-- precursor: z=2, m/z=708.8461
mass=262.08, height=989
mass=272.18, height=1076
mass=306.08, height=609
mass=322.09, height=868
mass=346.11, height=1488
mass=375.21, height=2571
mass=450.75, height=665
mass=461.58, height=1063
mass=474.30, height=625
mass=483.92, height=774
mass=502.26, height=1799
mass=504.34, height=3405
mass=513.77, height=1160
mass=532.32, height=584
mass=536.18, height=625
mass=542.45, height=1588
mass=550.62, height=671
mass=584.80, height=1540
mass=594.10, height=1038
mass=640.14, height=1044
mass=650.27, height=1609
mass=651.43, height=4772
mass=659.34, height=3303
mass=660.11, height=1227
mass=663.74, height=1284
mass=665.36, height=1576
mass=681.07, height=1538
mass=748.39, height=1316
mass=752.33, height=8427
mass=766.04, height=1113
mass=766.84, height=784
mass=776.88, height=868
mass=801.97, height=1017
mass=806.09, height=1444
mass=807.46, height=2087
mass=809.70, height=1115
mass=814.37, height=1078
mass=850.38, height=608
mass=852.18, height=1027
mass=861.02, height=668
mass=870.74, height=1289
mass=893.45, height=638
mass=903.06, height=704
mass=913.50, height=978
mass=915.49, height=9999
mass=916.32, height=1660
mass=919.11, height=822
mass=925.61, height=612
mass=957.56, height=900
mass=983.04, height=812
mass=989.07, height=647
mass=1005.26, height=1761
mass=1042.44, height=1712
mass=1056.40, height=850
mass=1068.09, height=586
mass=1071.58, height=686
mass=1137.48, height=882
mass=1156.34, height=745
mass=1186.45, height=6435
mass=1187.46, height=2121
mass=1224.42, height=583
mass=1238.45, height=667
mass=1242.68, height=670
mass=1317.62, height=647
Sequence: VMDK[Formyl]YTFELSR (confidence 0.90)
Molecular formula: C63H97N15O20S
Calculated mass: 1415.6755 Da
Precursor mass error: +1.5 ppm
Explained intensity: 60%
From protein: Vitamin D-binding protein (GC, P02774)
Neutral mass: 1415.678 Da
Stretches of unproven order: none
Peak identities:
* 915.49 = y7
* 752.33 = y6
* 1186.45 = y9
* 651.43 = y5
* 504.34 = y4
* 659.34 = y10²⁺
* 375.21 = y3
* 1187.46 = y9 M+1
* 502.26 = b4
* 1042.44 = b8
* 916.32 = y7 M+1
* 665.36 = b5
* 584.80 = y9-H2O²⁺
* 346.11 = b3
* 748.39 = b6-H2O
* 262.08 = y2
* 913.50 = b7
* 1137.48 = b9-H2O
* 1071.58 = y8
* 1242.68 = b10
* 1317.62 = y10
* 474.30 = a4
* 536.18 = y8²⁺
* 1224.42 = b10-H2O

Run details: Origin (species): Homo sapiens. Sample conditions: material: blood plasma, immunodepleted of 14 abundant proteins. Proteins were cut into peptides with trypsin. Peptides were fragmented with CID and the spectra were recorded on LTQ Orbitrap Elite. Low-resolution MS/MS; allow 0.5 m/z on fragment masses.